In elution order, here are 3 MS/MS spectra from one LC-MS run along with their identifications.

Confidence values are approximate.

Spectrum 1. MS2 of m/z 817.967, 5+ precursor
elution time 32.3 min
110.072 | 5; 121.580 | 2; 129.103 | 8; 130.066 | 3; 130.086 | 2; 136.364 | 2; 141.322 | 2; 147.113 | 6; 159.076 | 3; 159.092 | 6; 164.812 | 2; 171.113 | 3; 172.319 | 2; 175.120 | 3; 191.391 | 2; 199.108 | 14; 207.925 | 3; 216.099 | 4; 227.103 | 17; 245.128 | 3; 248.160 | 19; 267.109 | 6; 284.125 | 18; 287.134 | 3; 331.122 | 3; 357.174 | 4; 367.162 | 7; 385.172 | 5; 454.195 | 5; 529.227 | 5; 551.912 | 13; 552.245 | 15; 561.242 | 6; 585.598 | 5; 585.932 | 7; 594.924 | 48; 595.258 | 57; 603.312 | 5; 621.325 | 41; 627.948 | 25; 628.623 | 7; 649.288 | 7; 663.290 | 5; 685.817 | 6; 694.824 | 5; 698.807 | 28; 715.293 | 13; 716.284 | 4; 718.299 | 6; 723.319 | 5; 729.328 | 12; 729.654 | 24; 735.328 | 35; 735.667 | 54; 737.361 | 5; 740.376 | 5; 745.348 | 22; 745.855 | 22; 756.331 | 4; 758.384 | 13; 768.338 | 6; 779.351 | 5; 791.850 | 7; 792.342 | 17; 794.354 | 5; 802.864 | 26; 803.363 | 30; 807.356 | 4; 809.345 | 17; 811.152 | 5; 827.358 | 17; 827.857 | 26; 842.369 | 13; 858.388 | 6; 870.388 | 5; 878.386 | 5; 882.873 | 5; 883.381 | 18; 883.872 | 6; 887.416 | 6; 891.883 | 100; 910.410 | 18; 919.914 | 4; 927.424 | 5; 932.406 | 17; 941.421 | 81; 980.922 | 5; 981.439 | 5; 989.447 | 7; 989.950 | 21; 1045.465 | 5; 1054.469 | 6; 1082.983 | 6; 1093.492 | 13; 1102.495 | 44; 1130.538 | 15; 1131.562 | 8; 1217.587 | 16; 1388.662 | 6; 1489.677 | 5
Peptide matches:
1) TPSNGPGHEHSSHAWAEVPEGTSQDTGNSGSVEHPFETK with an M+1 precursor - fairly confident
Mods: none | Measured neutral mass: 4084.799 Da (M+1 peak)
Fragment ions:
- 110.072: H immonium
- 129.103: y1-H2O+
- 130.086: y1-NH3+
- 147.113: y1+
- 159.076: GT internal
- 159.092: W immonium
- 171.113: a2+
- 199.108: b2+
- 216.099: SQ internal
- 227.103: PE internal
- 245.128: PF internal
- 248.160: y2+
- 267.109: HE internal
- 284.125: PEG internal
- 385.172: PEGT internal
- 551.912: b16+++
- 552.245: b16+++ isotope
- 594.924: b17+++
- 595.258: b17+++ isotope
- 603.312: y5-H2O+
- 621.325: y5+
- 627.948: b18+++
- 663.290: b13++
- 685.817: y13-H2O++
- 694.824: y13++
- 698.807: b14++
- 735.328: y21+++
- 735.667: y21+++ isotope
- 740.376: y6-H2O+
- 745.348: y14++
- 745.855: y14++ isotope
- 758.384: y6+
- 768.338: y22+++
- 791.850: b15++
- 794.354: y15-NH3++
- 802.864: y15++
- 803.363: y15++ isotope
- 827.358: b16++
- 827.857: b16++ isotope
- 858.388: y16-NH3++
- 870.388: y7-NH3+
- 882.873: b17-H2O++
- 883.381: b17-NH3++
- 887.416: y7+
- 891.883: b17++
- 910.410: y17++
- 932.406: b18-H2O++
- 941.421: b18++
- 980.922: b19-H2O++
- 981.439: b19-NH3++
- 989.447: y19++
- 989.950: b19++
- 1045.465: b20-H2O++
- 1054.469: b20++
- 1082.983: b21++
- 1093.492: y21-H2O++
- 1102.495: y21++
- 1130.538: y10+
- 1217.587: y11+
- 1388.662: y13+
- 1489.677: y14+

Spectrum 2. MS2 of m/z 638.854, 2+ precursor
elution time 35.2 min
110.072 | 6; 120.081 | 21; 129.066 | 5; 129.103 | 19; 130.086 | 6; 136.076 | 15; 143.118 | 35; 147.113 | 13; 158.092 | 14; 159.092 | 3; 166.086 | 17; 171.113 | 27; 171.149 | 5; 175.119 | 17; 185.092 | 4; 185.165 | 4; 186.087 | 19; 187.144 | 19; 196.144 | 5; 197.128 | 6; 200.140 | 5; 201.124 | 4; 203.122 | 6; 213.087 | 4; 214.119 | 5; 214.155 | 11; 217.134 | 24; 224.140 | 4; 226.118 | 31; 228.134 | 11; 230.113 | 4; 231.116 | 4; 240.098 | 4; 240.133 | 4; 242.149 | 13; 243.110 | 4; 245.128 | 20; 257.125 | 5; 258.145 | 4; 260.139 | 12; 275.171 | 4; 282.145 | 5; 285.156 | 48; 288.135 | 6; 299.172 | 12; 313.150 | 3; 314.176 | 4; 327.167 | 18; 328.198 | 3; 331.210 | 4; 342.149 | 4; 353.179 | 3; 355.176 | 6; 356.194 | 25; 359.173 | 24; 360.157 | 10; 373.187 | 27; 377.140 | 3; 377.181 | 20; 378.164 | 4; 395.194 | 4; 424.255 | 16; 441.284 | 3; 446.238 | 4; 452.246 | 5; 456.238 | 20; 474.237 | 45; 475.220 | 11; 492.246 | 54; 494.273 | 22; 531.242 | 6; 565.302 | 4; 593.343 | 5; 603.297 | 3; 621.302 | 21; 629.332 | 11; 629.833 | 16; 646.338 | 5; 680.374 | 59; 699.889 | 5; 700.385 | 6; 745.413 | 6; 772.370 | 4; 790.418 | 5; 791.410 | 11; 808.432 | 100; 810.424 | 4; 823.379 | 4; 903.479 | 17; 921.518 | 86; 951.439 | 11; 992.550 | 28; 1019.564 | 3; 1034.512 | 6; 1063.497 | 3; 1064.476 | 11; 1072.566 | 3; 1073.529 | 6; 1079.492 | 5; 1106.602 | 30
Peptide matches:
1) AVNALQSVYGVR - confident
Mods: none | Measured neutral mass: 1275.693 Da
Fragment ions:
- 136.076: Y immonium
- 143.118: a2+
- 158.092: y1-NH3+
- 171.113: b2+
- 175.119: y1+
- 186.087: NA internal
- 214.119: VN internal
- 214.155: LQ-CO internal
- 242.149: LQ internal
- 285.156: b3+
- 299.172: NAL internal
- 328.198: a4+
- 331.210: y3+
- 356.194: b4+
- 452.246: b5-NH3+
- 494.273: y4+
- 593.343: y5+
- 680.374: y6+
- 790.418: y7-H2O+
- 791.410: y7-NH3+
- 808.432: y7+
- 921.518: y8+
- 992.550: y9+
- 1106.602: y10+

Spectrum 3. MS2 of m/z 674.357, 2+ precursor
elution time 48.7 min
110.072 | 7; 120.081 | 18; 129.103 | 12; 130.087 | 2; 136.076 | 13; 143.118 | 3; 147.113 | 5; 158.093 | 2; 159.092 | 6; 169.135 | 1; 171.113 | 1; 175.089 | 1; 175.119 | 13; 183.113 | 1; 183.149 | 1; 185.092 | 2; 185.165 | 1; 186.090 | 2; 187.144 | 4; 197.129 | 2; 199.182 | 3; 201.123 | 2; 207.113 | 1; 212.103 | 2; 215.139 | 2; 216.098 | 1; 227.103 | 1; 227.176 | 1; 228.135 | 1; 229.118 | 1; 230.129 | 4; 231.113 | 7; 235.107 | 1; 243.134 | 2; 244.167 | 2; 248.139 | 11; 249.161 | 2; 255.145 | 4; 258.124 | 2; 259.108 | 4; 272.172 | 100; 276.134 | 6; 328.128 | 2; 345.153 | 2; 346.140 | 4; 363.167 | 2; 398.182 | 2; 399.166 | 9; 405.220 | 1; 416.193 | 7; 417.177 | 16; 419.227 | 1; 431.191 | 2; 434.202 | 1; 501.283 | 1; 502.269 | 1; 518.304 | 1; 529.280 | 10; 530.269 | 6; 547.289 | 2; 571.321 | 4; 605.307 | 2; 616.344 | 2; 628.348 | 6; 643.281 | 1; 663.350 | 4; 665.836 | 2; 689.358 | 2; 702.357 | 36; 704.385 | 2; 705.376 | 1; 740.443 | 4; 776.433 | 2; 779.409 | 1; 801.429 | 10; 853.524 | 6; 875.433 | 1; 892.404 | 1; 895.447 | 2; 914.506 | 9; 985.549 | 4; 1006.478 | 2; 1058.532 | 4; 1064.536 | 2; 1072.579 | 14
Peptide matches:
1) QFSALVPAFDPR - confident
Mods: none | Measured neutral mass: 1346.699 Da
Fragment ions:
- 120.081: F immonium
- 158.093: y1-NH3+
- 169.135: VP-CO internal
- 175.119: y1+
- 197.129: VP internal
- 207.113: FS-CO internal
- 235.107: FS internal
- 248.139: a2+
- 255.145: y2-NH3+
- 258.124: b2-H2O+
- 259.108: b2-NH3+
- 272.172: y2+
- 276.134: b2+
- 345.153: b3-H2O+
- 346.140: b3-NH3+
- 363.167: b3+
- 416.193: b4-H2O+
- 417.177: b4-NH3+
- 419.227: FSAL internal
- 431.191: PAFD internal
- 434.202: b4+
- 529.280: b5-H2O+
- 547.289: b5+
- 605.307: y5+
- 628.348: b6-H2O+
- 665.836: precursor-NH3++
- 702.357: y6+
- 801.429: y7+
- 914.506: y8+
- 985.549: y9+
- 1058.532: b10-H2O+
- 1072.579: y10+

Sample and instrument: Taxonomy: Homo sapiens. The proteins were cleaved with trypsin. Fragmentation was done with HCD.